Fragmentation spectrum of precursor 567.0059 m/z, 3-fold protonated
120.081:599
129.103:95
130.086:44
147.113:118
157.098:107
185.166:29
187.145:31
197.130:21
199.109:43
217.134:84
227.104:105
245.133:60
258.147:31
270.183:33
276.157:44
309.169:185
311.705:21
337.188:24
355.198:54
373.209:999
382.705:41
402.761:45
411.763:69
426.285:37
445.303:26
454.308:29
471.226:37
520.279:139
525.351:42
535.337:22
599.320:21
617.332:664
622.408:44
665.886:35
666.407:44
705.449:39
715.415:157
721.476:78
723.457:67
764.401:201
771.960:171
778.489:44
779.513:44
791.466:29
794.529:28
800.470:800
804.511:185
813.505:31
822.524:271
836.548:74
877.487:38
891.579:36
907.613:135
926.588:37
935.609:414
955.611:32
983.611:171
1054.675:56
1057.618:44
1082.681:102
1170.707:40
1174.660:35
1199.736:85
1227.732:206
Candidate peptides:
1. VGLVRPVTLFPFPEK (confidence 0.99)
PTMs: none | Monoisotopic mass: 1697.9869 Da | Error: +5.3 ppm | Bond coverage: 14 of 14 | Organism: Nitratidesulfovibrio vulgaris | Neutral mass: 1697.996 Da
Fragment assignments:
mz,ion
120.081,imm F
129.103,a2+
130.086,y1-NH3+
147.113,y1+
157.098,b2+
197.130,internal PV
199.109,internal PE-CO
227.104,internal PE
258.147,y2-H2O+
270.183,b3+
276.157,y2+
309.169,y5++
311.705,b6++
355.198,y3-H2O+
373.209,y3+
382.705,y6++
402.761,b8-H2O++
411.763,b8++
426.285,internal GLVR
471.226,internal PFPE
520.279,y4+
525.351,b5+
599.320,y5-H2O+
617.332,y5+
622.408,b6+
665.886,y11++
715.415,y12++
721.476,b7+
764.401,y6+
771.960,y13++
791.466,y14-H2O++
794.529,a8+
800.470,y14++
804.511,b8-H2O+
822.524,b8+
877.487,y7+
907.613,a9+
935.609,b9+
1082.681,b10+
1174.660,y10+

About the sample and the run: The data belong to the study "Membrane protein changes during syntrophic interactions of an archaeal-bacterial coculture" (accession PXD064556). Species listed for the study: Nitratidesulfovibrio vulgaris str. Hildenborough and Methanococcus maripaludis S2. Sample details: material: whole cells; medium: CCMA medium, anaerobic, 37 °C; time: stationary phase. Digested with trypsin. Spectra were acquired by HCD fragmentation; the instrument was Orbitrap Exploris 480.